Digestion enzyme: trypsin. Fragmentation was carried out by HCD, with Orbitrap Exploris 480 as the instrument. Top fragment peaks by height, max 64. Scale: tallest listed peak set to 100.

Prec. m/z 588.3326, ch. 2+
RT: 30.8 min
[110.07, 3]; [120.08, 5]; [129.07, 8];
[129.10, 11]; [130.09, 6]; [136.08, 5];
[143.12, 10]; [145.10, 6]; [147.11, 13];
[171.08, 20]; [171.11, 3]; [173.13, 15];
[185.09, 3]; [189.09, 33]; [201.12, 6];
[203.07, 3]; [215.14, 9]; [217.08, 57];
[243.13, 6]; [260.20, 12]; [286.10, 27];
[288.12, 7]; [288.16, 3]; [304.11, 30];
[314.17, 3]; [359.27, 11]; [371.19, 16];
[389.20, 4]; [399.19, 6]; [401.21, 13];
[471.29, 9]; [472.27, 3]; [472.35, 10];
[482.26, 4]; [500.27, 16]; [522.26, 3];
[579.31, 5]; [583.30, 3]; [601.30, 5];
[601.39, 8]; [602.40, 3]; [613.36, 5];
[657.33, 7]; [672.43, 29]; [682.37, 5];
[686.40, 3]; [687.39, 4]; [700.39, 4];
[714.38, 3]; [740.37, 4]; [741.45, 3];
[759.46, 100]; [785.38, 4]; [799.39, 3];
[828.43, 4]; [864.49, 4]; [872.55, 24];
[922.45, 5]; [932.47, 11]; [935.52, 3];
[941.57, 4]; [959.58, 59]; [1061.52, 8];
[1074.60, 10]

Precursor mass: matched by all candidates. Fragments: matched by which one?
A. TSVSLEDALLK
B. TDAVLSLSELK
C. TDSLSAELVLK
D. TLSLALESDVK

The answer is C, TDSLSAELVLK. Matched fragment ions of the b and y series: 5 for A, 8 for B, 12 for C and 3 for D.

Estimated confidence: 99%
Assignments: {"759.46": "y7", "959.58": "y9", "217.08": "b2", "189.09": "a2", "304.11": "b3", "672.43": "y6", "286.10": "b3-H2O", "872.55": "y8", "173.13": "SL-CO internal", "147.11": "y1", "401.21": "LSAE internal", "260.20": "y2", "129.10": "y1-H2O", "359.27": "y3", "1074.60": "y10", "472.35": "y4", "215.14": "EL-CO internal", "471.29": "y9-H2O(2+)", "601.39": "y5", "288.12": "SAE internal", "243.13": "EL internal", "201.12": "SL internal", "399.19": "b4-H2O", "130.09": "y1-NH3", "941.57": "y9-H2O", "203.07": "DS internal", "314.17": "AEL internal", "288.16": "SLS internal", "799.39": "b8-H2O", "741.45": "y7-H2O"}